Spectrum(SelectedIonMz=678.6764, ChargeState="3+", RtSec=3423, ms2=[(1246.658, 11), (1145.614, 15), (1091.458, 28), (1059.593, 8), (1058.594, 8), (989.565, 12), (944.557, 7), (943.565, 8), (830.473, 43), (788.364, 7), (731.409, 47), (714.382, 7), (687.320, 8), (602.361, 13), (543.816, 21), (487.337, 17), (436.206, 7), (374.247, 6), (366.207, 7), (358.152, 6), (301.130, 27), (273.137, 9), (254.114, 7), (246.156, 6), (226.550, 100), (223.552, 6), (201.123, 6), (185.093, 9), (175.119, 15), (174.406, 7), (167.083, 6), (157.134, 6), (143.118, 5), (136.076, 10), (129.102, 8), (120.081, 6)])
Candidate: YHGISETTSDIVEDLKAR - confident
PTMs: none
Chemical formula: C87H140N24O32
Calculated mass: 2033.0065 Da
Mass error: +0.4 ppm
Explained intensity: 62%
Protein: NAD-binding protein (FOMPIDRAFT_117227, S8FC51)
Stretches of unproven order: Y1-H2, I4-E6
Fragment matches: y6+ 731.409, y7+ 830.473, b10+ 1091.458, b2+ 301.130, y4+ 487.337, y1+ 175.119, y10+ 1145.614, y5+ 602.361, y11+ 1246.658, immonium Y 136.076, a2+ 273.137, y9+ isotope 1059.593, y8+ 943.565, y9+ 1058.594, b6+ 687.320, b7+ 788.364, b8-H2O++ 436.206, y6-NH3+ 714.382, y6++ 366.207, y3+ 374.247, y2+ 246.156, internal IS 201.123, b3+ 358.152

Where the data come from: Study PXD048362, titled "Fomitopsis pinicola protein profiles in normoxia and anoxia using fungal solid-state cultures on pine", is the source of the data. Organism of origin: Fomitopsis pinicola. Proteins run briefly into SDS-PAGE, excised as a single band, trypsin digested; peptides analysed by LC-MS/MS on an Orbitrap (Q-Exactive HF / Exploris 480). Digestion was done with trypsin. The mass spectrometer used for acquisition was Orbitrap Exploris 480.